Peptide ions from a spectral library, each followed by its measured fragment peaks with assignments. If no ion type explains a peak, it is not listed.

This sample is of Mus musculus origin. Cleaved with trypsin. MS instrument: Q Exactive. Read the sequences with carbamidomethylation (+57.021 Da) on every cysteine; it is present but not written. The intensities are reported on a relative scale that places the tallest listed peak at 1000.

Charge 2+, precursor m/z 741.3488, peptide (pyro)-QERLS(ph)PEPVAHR
- 157.108(28) = y1-H2O
- 158.092(29) = y1-NH3
- 175.119(261) = y1
- 209.103(10) = int(AH)
- 241.081(11) = b2
- 295.150(12) = y2-NH3
- 312.178(31) = y2
- 366.187(12) = y3-NH3
- 369.185(16) = a3
- 383.214(42) = y3
- 397.183(84) = b3
- 482.274(43) = a4
- 510.264(31) = b4
- 562.313(12) = y5-NH3
- 572.323(15) = y10-H3PO4^2
- 690.370(10) = y6-H2O
- 692.359(1000) = prec-H3PO4^2
- 787.419(11) = y7-H2O
- 805.429(348) = y7
- 874.456(34) = y8-H3PO4
- 903.353(13) = b7
- 987.538(15) = y9-H3PO4
- 1001.506(14) = b9-H3PO4
- 1072.542(33) = b10-H3PO4
- 1209.600(68) = b11-H3PO4
Chance of being right: 0.99

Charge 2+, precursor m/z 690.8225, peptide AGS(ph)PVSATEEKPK
- 129.102(1000) = y1-H2O
- 130.086(148) = y1-NH3
- 147.113(292) = y1
- 198.087(141) = b3-H3PO4
- 226.155(238) = y2-H2O
- 244.165(463) = y2
- 372.259(73) = y3
- 394.207(48) = b5-H3PO4
- 501.300(51) = y4
- 543.297(216) = y10^2
- 577.804(343) = y11-H3PO4^2
- 641.827(117) = prec-H3PO4^2
- 731.395(153) = y6
- 751.290(60) = b8
- 802.431(148) = y7
- 889.460(798) = y8
- 988.545(130) = y9
- 1085.583(67) = y10
Chance of being right: 0.99

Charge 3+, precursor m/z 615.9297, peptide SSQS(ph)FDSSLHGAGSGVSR
- 120.081(197) = imm(F)
- 147.076(182) = a2
- 157.060(48) = b2-H2O
- 157.108(43) = y1-H2O
- 158.091(53) = y1-NH3
- 175.070(146) = b2
- 175.119(556) = y1
- 262.150(97) = y2
- 372.151(35) = b4-H3PO4
- 414.208(310) = y9^2
- 505.271(42) = y5
- 557.781(240) = y12^2
- 562.294(290) = y6
- 606.287(39) = y13-H2O^2
- 633.331(146) = y7
- 688.829(38) = y14^2
- 690.351(1000) = y8
- 723.340(187) = y15-H3PO4^2
- 827.411(445) = y9
- 940.499(56) = y10
- 1114.552(58) = y12
Chance of being right: 0.98

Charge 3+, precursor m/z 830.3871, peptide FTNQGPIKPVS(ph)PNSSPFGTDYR
- 120.081(440) = imm(F)
- 127.086(59) = int(GP-CO)
- 136.074(45) = imm(Y)
- 155.081(115) = int(GP)
- 169.133(54) = int(PV-CO)
- 175.119(117) = y1
- 183.149(109) = int(PI-CO)
- 197.128(53) = int(PV)
- 198.087(40) = int(TN-H2O)
- 211.144(65) = int(PI)
- 212.103(52) = int(PN)
- 216.098(70) = int(TN)
- 217.133(101) = int(PF-CO)
- 221.128(203) = a2
- 231.113(103) = b2-H2O
- 243.109(204) = int(NQ)
- 245.128(39) = int(PF)
- 249.123(129) = b2
- 268.166(82) = int(GPI)
- 321.156(44) = y2-NH3
- 338.182(1000) = y2
- 339.236(68) = int(PIK)
- 344.157(37) = int(TNQ)
- 345.157(77) = b3-H2O
- 363.167(46) = b3
- 364.128(21) = int(PVS(ph))
- 396.260(47) = int(GPIK)
- 428.204(129) = y7^2
- 436.185(19) = y3-NH3
- 453.209(42) = y3
- 491.225(56) = b4
- 518.220(95) = int(PFGTD)
- 531.221(41) = b5-NH3
- 548.245(39) = b5
- 575.222(21) = int(PVS(ph)PN)
- 611.277(209) = y5
- 655.293(42) = y12-H3PO4^2
- 741.352(52) = b7-NH3
- 753.354(72) = y14-H3PO4^2
- 758.347(180) = y6
- 817.398(70) = y15-H3PO4^2
- 855.398(742) = y7
- 922.468(43) = y17-H3PO4^2
- 942.428(165) = y8
- 950.980(59) = y18-H3PO4^2
- 1029.462(193) = y9
- 1126.476(18) = y10-NH3
- 1143.502(57) = y10
- 1240.564(155) = y11
- 1309.576(39) = y12-H3PO4
- 1505.702(266) = y14-H3PO4
Chance of being right: 0.99

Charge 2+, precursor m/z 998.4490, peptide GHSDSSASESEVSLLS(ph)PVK
- 129.102(71) = y1-H2O
- 130.086(43) = y1-NH3
- 147.112(88) = y1
- 167.093(245) = a2
- 169.133(64) = int(PV-CO)
- 195.088(1000) = b2
- 197.128(48) = int(PV)
- 225.098(36) = int(HS)
- 246.182(31) = y2
- 264.109(112) = b3-H2O
- 282.119(219) = b3
- 340.124(26) = int(HSD)
- 343.234(237) = y3
- 379.134(61) = b4-H2O
- 397.146(151) = b4
- 412.255(187) = y4-H3PO4
- 466.167(66) = b5-H2O
- 484.178(99) = b5
- 510.234(63) = y4
- 525.339(192) = y5-H3PO4
- 553.197(76) = b6-H2O
- 571.207(62) = b6
- 614.255(24) = a7
- 623.316(33) = y5
- 624.234(122) = b7-H2O
- 638.422(80) = y6-H3PO4
- 642.247(116) = b7
- 711.264(42) = b8-H2O
- 725.454(206) = y7-H3PO4
- 729.270(44) = b8
- 736.408(32) = y6
- 823.438(84) = y7
- 824.533(75) = y8-H3PO4
- 840.308(48) = b9-H2O
- 858.318(54) = b9
- 920.959(25) = y18-H3PO4^2
- 922.505(36) = y8
- 945.362(25) = b10
- 949.459(135) = prec-H3PO4^2
- 953.570(41) = y9-H3PO4
- 1040.598(141) = y10-H3PO4
- 1056.401(30) = b11-H2O
- 1074.382(46) = b11
- 1155.470(29) = b12-H2O
- 1169.639(65) = y11-H3PO4
- 1173.458(58) = b12
- 1242.498(27) = b13-H2O
- 1256.673(170) = y12-H3PO4
- 1260.503(24) = b13
- 1327.709(120) = y13-H3PO4
- 1354.656(53) = y12
- 1355.595(52) = b14-H2O
- 1373.593(25) = b14
- 1414.741(100) = y14-H3PO4
- 1425.696(32) = y13
- 1486.678(29) = b15
- 1501.778(103) = y15-H3PO4
- 1512.735(24) = y14
- 1555.691(34) = b16-H3PO4
- 1599.755(43) = y15
- 1616.803(102) = y16-H3PO4
- 1703.833(204) = y17-H3PO4
- 1801.815(49) = y17
Chance of being right: 0.99

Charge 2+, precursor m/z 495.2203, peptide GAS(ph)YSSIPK
- 129.065(112) = b2
- 129.102(243) = y1-H2O
- 130.085(92) = y1-NH3
- 136.075(255) = imm(Y)
- 147.113(254) = y1
- 183.149(116) = int(IP-CO)
- 198.087(112) = b3-H3PO4
- 211.145(24) = int(IP)
- 226.155(206) = y2-H2O
- 244.165(1000) = y2
- 296.064(29) = b3
- 338.131(22) = int(YSS)
- 357.251(25) = y3
- 382.203(132) = y7-H3PO4^2
- 444.281(27) = y4
- 531.313(191) = y5
- 694.379(40) = y6
- 763.402(47) = y7-H3PO4
Chance of being right: 0.99